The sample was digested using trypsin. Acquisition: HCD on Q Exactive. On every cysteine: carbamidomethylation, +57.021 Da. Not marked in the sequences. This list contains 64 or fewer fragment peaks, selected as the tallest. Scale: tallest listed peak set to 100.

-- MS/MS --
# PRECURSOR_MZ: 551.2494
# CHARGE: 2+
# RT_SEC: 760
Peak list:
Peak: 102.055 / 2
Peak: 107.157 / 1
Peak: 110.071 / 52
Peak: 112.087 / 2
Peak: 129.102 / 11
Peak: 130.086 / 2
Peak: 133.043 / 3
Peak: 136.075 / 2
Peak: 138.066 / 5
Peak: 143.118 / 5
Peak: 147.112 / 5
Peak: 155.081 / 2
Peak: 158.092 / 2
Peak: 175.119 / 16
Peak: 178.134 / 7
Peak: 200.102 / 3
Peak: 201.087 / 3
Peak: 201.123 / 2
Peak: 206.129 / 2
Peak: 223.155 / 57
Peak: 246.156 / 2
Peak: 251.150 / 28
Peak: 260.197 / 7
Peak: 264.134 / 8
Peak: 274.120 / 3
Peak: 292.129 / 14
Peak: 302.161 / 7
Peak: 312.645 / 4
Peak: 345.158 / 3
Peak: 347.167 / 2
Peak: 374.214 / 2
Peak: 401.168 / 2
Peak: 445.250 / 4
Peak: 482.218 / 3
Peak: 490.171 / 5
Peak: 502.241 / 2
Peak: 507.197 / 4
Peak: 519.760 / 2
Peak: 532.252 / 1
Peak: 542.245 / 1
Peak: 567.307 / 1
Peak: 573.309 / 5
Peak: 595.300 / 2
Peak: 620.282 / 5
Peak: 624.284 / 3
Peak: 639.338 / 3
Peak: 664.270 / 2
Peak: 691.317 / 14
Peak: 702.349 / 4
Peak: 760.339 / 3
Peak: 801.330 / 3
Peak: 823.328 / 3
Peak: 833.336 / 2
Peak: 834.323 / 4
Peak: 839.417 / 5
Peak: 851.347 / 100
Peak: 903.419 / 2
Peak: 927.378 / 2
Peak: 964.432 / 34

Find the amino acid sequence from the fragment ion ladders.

The precursor has m/z 551.2494 and charge 2+, which gives a neutral mass of 1100.484 Da.

Starting from water plus a proton (19.018), the y series reads from the C-terminus:
y1 175.119: +156.101 = R
y3 347.167: +172.048 = a gap that may be D + G (this step gives no order)
y4 507.197: +160.030 = C(+57.02)
y5 620.282: +113.085 = L/I
y6 691.317: +71.035 = A
y7 851.347: +160.030 = C(+57.02)
y8 964.432: +113.085 = L/I
The last y ion falls 137.06 short of MH+, which corresponds to H

Series: b; read from: N-terminus; start: a proton (1.007):
b2 251.150: +250.143 = a gap that may be H + L/I (this step gives no order)
b4 482.218: +231.068 = a gap that may be A + C(+57.02) (this step gives no order)
b5 595.300: +113.082 = L/I
b? 927.378: +332.078 = a gap, not read here
Whole peptide (MH+, less water) minus the last b ion: 156.10 = R

Partial sequence: HLCALC[gap 172.048]R. Read L as L or I.

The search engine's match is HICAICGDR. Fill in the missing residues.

172.048 Da is GD, whose residues add up to 172.048.
Calculated mass 1100.486 Da; observed 1100.484 Da.

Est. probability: 0.99
Fragment ions: 110.071 is immonium H; 112.087 is immonium R-NH3; 133.043 is immonium C(cam); 158.092 is y1-NH3; 175.119 is y1; 223.155 is a2; 251.150 is b2; 274.120 is int. IC; 345.158 is int. ICA; 347.167 is y3; 482.218 is b4; 490.171 is y4-NH3; 507.197 is y4; 542.245 is precursor-H2O 2+; 567.307 is a5; 595.300 is b5; 620.282 is y5; 691.317 is y6; 833.336 is y7-H2O; 834.323 is y7-NH3; 851.347 is y7; 927.378 is b8; 964.432 is y8